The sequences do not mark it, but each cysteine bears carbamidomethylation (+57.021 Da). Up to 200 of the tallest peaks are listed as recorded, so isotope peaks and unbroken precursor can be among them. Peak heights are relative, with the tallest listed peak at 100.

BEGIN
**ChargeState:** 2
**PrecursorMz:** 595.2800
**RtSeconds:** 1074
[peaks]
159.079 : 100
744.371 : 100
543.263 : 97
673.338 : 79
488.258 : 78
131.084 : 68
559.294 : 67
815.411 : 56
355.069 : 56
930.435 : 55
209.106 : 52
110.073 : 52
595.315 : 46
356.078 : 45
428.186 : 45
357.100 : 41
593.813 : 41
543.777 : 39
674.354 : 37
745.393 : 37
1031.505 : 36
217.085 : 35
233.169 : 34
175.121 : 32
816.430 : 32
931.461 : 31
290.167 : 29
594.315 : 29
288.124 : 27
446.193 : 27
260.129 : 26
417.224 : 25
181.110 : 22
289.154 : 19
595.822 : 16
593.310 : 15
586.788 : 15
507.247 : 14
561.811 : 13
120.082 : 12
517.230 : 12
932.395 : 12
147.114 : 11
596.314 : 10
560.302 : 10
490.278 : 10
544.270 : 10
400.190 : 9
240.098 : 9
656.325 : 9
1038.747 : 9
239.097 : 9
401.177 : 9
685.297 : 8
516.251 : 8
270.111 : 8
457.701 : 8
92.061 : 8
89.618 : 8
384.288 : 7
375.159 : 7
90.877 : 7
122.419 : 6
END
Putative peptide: SATDAANAAQNR
Conf.: almost certain, 99%
Mods: none
Molecular formula: C45H76N18O20
Precursor mass error: -2.4 ppm
Intensity explained: 55%
Cleavages seen: 9 of 11
Protein match: Outer membrane protein assembly factor BamC (bamC, P0A903)
Organism: Escherichia coli
Ions assigned: 175.12 -> y1+; 417.22 -> y3+; 488.26 -> y4+; 559.29 -> y5+; 673.34 -> y6+; 744.37 -> y7+; 815.41 -> y8+; 930.44 -> y9+; 1031.51 -> y10+; 516.25 -> y10++; 159.08 -> b2+; 260.13 -> b3+; 375.16 -> b4+; 446.19 -> b5+; 517.23 -> b6+; 400.19 -> y3-NH3+; 656.33 -> y6-NH3+; 507.25 -> y10-H2O++; 543.26 -> y11-NH3++; 428.19 -> b5-H2O+; 685.30 -> b8-NH3+; 131.08 -> a2+; 217.09 -> internal-TD; 270.11 -> internal-ATD-H2O; 288.12 -> internal-ATD; 560.30 -> y5+ isotope

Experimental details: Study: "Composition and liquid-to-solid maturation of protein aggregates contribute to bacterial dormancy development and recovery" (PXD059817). The material is from Escherichia coli. Sample conditions: material: cells; extract: insoluble protein aggregates (detergent-washed pellet). The protein sample was treated with trypsin for digestion. Mass spectrometer: Q Exactive HF.